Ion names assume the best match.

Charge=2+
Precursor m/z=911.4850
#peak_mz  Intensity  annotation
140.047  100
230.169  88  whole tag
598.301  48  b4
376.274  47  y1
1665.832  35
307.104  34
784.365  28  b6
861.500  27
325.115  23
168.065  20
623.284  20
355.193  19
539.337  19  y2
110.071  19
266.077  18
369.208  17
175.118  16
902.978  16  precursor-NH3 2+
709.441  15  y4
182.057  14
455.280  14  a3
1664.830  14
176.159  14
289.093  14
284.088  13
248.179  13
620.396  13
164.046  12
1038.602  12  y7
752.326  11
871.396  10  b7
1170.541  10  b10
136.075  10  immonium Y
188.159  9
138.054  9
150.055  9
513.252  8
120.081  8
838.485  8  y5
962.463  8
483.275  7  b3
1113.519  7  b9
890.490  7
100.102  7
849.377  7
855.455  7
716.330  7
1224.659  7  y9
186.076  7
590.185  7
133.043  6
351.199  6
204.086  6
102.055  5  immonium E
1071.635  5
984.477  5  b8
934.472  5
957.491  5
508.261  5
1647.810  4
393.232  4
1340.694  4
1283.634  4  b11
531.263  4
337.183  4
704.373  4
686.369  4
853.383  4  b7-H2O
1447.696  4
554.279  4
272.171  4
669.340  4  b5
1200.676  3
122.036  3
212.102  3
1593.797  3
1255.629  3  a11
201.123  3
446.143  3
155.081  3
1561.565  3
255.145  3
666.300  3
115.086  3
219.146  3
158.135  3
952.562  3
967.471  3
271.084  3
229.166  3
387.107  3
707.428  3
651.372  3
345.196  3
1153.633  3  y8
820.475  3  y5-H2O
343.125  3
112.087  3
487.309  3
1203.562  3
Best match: (tmt)-N(-nh3)GVDADSIEGIYK(tmt) (70%)
Measured neutral mass: 1820.955 Da

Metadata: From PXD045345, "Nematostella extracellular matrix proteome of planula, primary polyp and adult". Taxon: Nematostella vectensis. Mesoglea decellularized with N-lauryl-sarcosinate and water washes; proteins solubilized in 1 M DTT at 90 °C, TCA precipitated, SP3 trypsin digestion, TMT10plex labelling pooled as TMT9plex, offline high pH RP fractionation, LC-MS/MS on Q Exactive. Conditions of this sample: material: decellularized mesoglea (extracellular matrix). Digestion of the proteins employed trypsin. Instrument = Q Exactive.